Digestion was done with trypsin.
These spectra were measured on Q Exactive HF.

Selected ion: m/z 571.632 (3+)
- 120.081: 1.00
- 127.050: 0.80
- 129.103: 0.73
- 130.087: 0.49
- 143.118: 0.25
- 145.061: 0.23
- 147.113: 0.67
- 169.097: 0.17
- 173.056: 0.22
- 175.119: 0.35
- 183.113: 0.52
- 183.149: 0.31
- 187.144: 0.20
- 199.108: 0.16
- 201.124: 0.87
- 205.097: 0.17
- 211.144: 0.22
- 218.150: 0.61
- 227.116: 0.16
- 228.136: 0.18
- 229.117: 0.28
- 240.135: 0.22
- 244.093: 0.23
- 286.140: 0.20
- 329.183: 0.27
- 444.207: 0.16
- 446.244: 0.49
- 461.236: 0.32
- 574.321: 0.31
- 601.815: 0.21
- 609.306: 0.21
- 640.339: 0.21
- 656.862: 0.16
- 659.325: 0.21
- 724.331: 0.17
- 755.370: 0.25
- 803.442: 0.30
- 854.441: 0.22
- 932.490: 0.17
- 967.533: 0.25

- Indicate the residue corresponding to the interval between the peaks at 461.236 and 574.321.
  Measured gap 113.085 versus residue mass 113.084: a match to leucine or isoleucine (L/I).

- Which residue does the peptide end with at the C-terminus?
  K = lysine.

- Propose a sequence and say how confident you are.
  GDLDSRPIGEVLNEAK
ID confidence: high, 99%
Also possible: none in contention

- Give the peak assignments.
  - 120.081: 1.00 [?]
- 127.050: 0.80 [?]
- 129.103: 0.73 [y1-H2O]
- 130.087: 0.49 [y1-NH3]
- 143.118: 0.25 [?]
- 145.061: 0.23 [a2]
- 147.113: 0.67 [y1]
- 169.097: 0.17 [?]
- 173.056: 0.22 [b2]
- 175.119: 0.35 [?]
- 183.113: 0.52 [?]
- 183.149: 0.31 [?]
- 187.144: 0.20 [?]
- 199.108: 0.16 [?]
- 201.124: 0.87 [y2-NH3]
- 205.097: 0.17 [?]
- 211.144: 0.22 [?]
- 218.150: 0.61 [y2]
- 227.116: 0.16 [?]
- 228.136: 0.18 [?]
- 229.117: 0.28 [?]
- 240.135: 0.22 [?]
- 244.093: 0.23 [?]
- 286.140: 0.20 [b3]
- 329.183: 0.27 [y3-H2O]
- 444.207: 0.16 [y4-NH3]
- 446.244: 0.49 [?]
- 461.236: 0.32 [y4]
- 574.321: 0.31 [y5]
- 601.815: 0.21 [?]
- 609.306: 0.21 [?]
- 640.339: 0.21 [?]
- 656.862: 0.16 [y12(2+)]
- 659.325: 0.21 [?]
- 724.331: 0.17 [b7-NH3]
- 755.370: 0.25 [?]
- 803.442: 0.30 [?]
- 854.441: 0.22 [b8]
- 932.490: 0.17 [?]
- 967.533: 0.25 [?]

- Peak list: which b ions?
  b2, b3 and b8.

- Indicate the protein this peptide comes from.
  Ribosomal protein uS12 methylthiotransferase RimO (rimO, B4F137, Proteus mirabilis), residues 164 to 179.

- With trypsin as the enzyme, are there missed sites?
  None were missed.